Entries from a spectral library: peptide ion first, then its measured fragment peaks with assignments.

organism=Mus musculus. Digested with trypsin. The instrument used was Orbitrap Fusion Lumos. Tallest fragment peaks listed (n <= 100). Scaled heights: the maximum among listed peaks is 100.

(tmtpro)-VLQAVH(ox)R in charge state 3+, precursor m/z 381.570
110.071;11.5 imm H
112.087;2.4 imm R-NH3
115.086;1.1
116.070;1.4
136.050;10.5
143.118;2.6
153.077;1.1
157.108;1.4 y1-H2O
158.092;6.3 y1-NH3
172.108;1.5 int(QA-CO)
175.119;26.3 y1
178.072;1.5
182.092;1.1
200.103;1.2 int(QA)
201.098;25.6
207.642;2.0
215.113;1.5
230.170;1.9
232.119;2.6
232.140;3.1
235.119;2.8
242.150;2.0 int(LQ)
248.193;1.8
250.130;2.0
266.172;1.3
276.109;5.4
293.135;8.2
304.230;2.6
304.667;1.3
305.214;24.8 tag ion
306.156;2.1
310.162;13.0 y2-H2O
328.172;10.7 y2
331.208;2.2
375.285;1.2
376.287;42.5 a1
391.209;1.3
402.245;3.1
403.279;3.1
404.282;100.0 b1
409.230;2.9 y3-H2O
417.187;3.7
427.241;8.4 y3
480.267;5.1 y4-H2O
489.371;3.1 a2
498.277;19.6 y4
513.276;1.9
517.366;32.3 b2
534.392;7.0
591.298;3.9
608.325;3.4
609.310;9.7 y5-NH3
617.429;1.6 a3
626.336;6.5 y5
645.424;12.2 b3
671.439;1.9
716.461;3.0 b4
Probability correct: 90%

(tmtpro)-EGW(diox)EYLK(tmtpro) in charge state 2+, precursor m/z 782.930
110.071;4.5
110.629;1.8
113.863;1.7
124.489;1.7
136.075;4.7 imm Y
141.158;1.7
144.078;2.2
153.555;1.8
155.262;1.8
158.659;2.1
173.149;5.2
174.055;2.2
175.118;3.1
178.166;2.7
186.153;2.1
186.842;2.1
230.170;58.8
232.177;13.2
276.098;4.1 int(GW(diox))
304.231;3.6
305.214;41.1 tag ion
306.693;5.3
313.799;2.8
323.224;4.0
328.454;2.7
348.120;4.2 int(W(diox)E)
353.182;7.2
387.130;4.7 int(GW(diox)E-H2O)
388.288;10.2
403.267;3.0
405.139;7.2 int(GW(diox)E)
406.262;16.2 a1
420.243;5.6 y4-NH3 2+
434.224;3.8
434.257;60.5 b1
450.316;2.9
451.319;100.0 y1
491.278;11.4 b2
508.305;43.1
564.403;48.2 y2
568.206;4.0 int(GW(diox)EY)
579.791;3.0
681.355;5.6 a3
682.279;2.7
709.347;27.1 b3
727.467;46.9 y3
734.445;2.8
810.394;26.8 a4
838.389;77.8 b4
856.423;3.0
856.509;14.0 y4
902.435;5.7
954.409;3.4
971.461;5.3
973.458;33.5 a5
983.448;3.2 b5-H2O
1000.467;3.0
1001.452;85.1 b5
1057.551;21.9 y5-NH3
1074.580;7.0 y5
1086.541;15.0 a6
1101.501;3.3
1106.525;3.7
1114.537;60.1 b6
1131.595;32.6 y6
1133.551;5.2
1176.463;2.8
1179.571;4.8
1228.597;3.0
1254.604;3.5
1256.608;3.4
1260.642;22.2
1317.662;4.2
1332.678;6.7
1335.684;19.1
1377.705;5.1
1386.703;8.9
1403.713;45.0
1404.717;96.5
1408.530;3.1
1546.840;7.7
Probability correct: 90%

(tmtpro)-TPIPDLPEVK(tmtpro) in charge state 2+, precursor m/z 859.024
121.355;3.5
122.056;3.6
135.726;3.7
136.976;3.9
143.132;4.0
149.207;6.4
149.225;6.7
149.234;5.6
156.406;4.0
156.436;4.4
169.633;4.8
213.087;10.2 int(PD)
223.385;5.1
227.102;6.0 int(PE)
230.170;19.0
233.180;11.5
247.419;4.6
298.177;6.4
305.214;22.1 tag ion
323.224;6.2
326.170;15.0 int(IPD)
354.162;5.1
362.236;12.7
364.270;4.4
378.267;15.5 a1
404.868;5.5
406.262;100.0 b1
432.762;5.3
441.316;7.1
451.320;51.0 y1
471.970;5.4
486.140;5.0
510.577;6.0
550.389;19.3 y2
588.404;22.9 a3
602.573;5.5
616.398;51.5 b3
648.358;6.3
679.431;6.2 y3
775.493;6.6
776.484;90.2 y4
828.478;22.6 b5
889.566;29.3 y5
941.563;16.7 b6
1097.837;5.8
1101.648;58.9 y7
1311.780;24.1 y9
1495.995;6.0
1556.900;9.0
1560.257;5.7
1560.909;8.1
Probability correct: 99%

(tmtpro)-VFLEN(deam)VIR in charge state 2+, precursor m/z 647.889
110.071;1.0
112.087;1.2 imm R-NH3
115.087;1.1
116.071;1.9
120.081;2.7 imm F
156.113;2.8
158.092;3.3 y1-NH3
175.119;33.6 y1
185.165;2.9 int(VI-CO)
187.108;1.8
213.160;2.1 int(VI)
230.170;6.9
232.177;1.1
233.180;2.5
247.107;1.4
248.059;5.5
261.159;1.9 int(FL)
271.177;10.2 y2-NH3
288.203;5.4 y2
305.214;7.8 tag ion
352.234;1.4
361.143;1.5
370.245;3.1 y3-NH3
376.288;10.1 a1
387.272;100.0 y3
390.203;1.5 int(FLE)
404.283;23.1 b1
413.251;2.3
451.320;3.7
456.293;6.6
484.288;5.5 y4-H2O
501.315;5.0
502.299;26.7 y4
523.357;1.4 a2
532.341;1.5
551.351;14.7 b2
600.317;1.0
626.880;1.1
631.345;2.4 y5
636.439;1.4 a3
664.435;11.5 b3
677.414;1.8
701.365;1.2
744.430;2.5 y6
765.483;1.3 a4
788.397;2.1
793.478;13.0 b4
811.490;2.8
874.475;1.4 y7-NH3
889.495;1.5
891.500;13.0 y7
907.518;2.9
908.508;28.6 b5
979.585;1.6 a6
990.571;3.0
1006.589;1.3
1007.578;10.0 b6
1047.592;1.5
1062.604;3.4
1065.613;5.4
1115.633;1.0
1116.617;5.4
1133.640;30.3
1162.635;3.0
1276.775;1.0
Probability correct: 99%

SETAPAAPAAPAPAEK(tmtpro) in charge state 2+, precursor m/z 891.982
115.086;2.2
125.263;1.4
125.401;1.5
141.102;12.2 int(AP-CO)
147.101;1.6
149.201;2.3
149.220;3.7
149.230;2.1
154.913;1.8
169.097;45.6 int(AP)
186.123;6.9
189.086;5.0 a2
212.138;2.0
217.081;12.5 b2
224.379;1.8
230.169;2.8
239.825;2.0
240.133;51.5 int(APA)
266.149;4.8 int(PAP)
283.175;3.2
296.123;2.1
298.141;4.3 int(PAE)
300.118;26.5 b3-H2O
305.213;5.0 tag ion
309.155;5.2
311.171;10.7 int(APAA)
312.118;2.2
318.129;9.6 b3
321.208;19.6
323.171;4.7
327.166;4.4
337.186;11.0 int(PAAP)
341.181;2.2 int(TAPA)
344.144;2.6
353.145;4.6
354.212;2.7
367.160;4.1
371.156;14.4 b4-H2O
380.228;6.5
382.207;3.2
388.287;3.4
389.167;3.3 b4
394.208;3.3
397.173;3.4
408.223;12.9 int(PAAPA)
424.182;2.9
429.555;2.1
431.607;2.2
438.199;2.6
438.849;2.1
451.265;5.8
451.319;25.3 y1
456.210;2.2
459.275;2.9
459.310;4.7
462.324;3.5
467.231;2.1
479.261;9.3 int(PAAPAA)
483.188;2.1
517.281;2.1
519.289;3.3
539.245;9.1 b6-H2O
541.296;3.3
557.256;5.9 b6
578.838;7.2
580.361;19.6 y2
582.289;2.7
592.272;3.5
600.297;2.8
610.284;5.0 b7-H2O
629.295;2.7
651.398;3.3 y3
748.451;100.0 y4
819.489;8.6 y5
826.445;2.7
828.457;2.8
874.498;4.5
916.540;54.8 y6
972.041;2.0
987.578;12.4 y7
1058.022;2.6
1058.610;2.7 y8
1155.666;18.0 y9
1226.700;2.8 y10
1395.808;4.0
Probability correct: 99%

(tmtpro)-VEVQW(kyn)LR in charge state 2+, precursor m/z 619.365
110.071;11.6
112.087;6.1 imm R-NH3
115.086;2.1
122.244;2.3
138.650;3.2
146.060;3.1
149.194;2.8
149.204;3.8
149.222;4.1
149.240;2.7
150.037;2.8
152.262;2.5
157.108;3.4 y1-H2O
158.092;9.7 y1-NH3
174.055;9.6
174.588;3.0
175.119;73.6 y1
187.050;8.1
201.098;10.5
201.355;3.3
207.643;6.3
230.170;18.9
232.176;4.6
238.817;3.5
271.176;8.0 y2-NH3
276.174;3.0
279.658;3.3
288.202;9.0 y2
302.114;4.4
305.214;18.3 tag ion
323.225;11.0
344.135;7.9
357.177;3.9 int(EVQ)
361.162;8.5
376.288;8.3 a1
392.246;5.4
404.283;19.2 b1
426.212;4.9
427.265;18.1
440.281;4.8
445.151;9.0
451.319;11.1
461.250;39.3 y3-NH3
522.356;6.6
533.325;36.1 b2
548.347;3.9
601.253;8.7
602.346;5.4
606.334;6.5 y4
632.393;23.7 b3
705.404;31.6 y5
760.452;14.3 b4
777.477;20.1
834.444;18.0 y6
950.526;15.1 b5
990.541;6.4
1005.546;6.3
1008.557;14.0
1059.557;6.5
1063.583;10.2
1076.587;41.8
1077.584;100.0
1105.584;5.4
Probability correct: 90%